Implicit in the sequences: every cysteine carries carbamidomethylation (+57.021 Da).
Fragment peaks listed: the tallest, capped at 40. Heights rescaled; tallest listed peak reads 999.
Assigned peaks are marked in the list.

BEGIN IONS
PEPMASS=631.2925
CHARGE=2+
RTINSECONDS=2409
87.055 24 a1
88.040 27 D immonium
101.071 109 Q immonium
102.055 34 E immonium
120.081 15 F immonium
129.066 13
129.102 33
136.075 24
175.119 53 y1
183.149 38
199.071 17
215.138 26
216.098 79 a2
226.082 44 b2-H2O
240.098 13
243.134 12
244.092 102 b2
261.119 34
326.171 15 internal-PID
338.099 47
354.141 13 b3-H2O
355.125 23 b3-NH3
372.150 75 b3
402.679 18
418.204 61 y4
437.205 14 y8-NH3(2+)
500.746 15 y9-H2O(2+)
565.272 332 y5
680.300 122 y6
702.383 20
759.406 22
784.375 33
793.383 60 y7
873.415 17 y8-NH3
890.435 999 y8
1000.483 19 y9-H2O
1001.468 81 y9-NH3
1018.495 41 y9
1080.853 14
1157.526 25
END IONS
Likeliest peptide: NEQPIDFGGER (prob. 99%)
Modified residues: none | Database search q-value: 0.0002 | Protein: Protein disulfide-isomerase (G4LYC3) | Organism: Schistosoma mansoni | Precursor neutral mass: 1260.570 Da | Order taken from the database: N1-E2, G8-E10

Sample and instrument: The sample comes from Schistosoma mansoni. Sample details: material: esophageal fragment of adult worm; time: adult, 45 days after mouse infection. The digestion used trypsin. The peptides were measured on Q Exactive HF.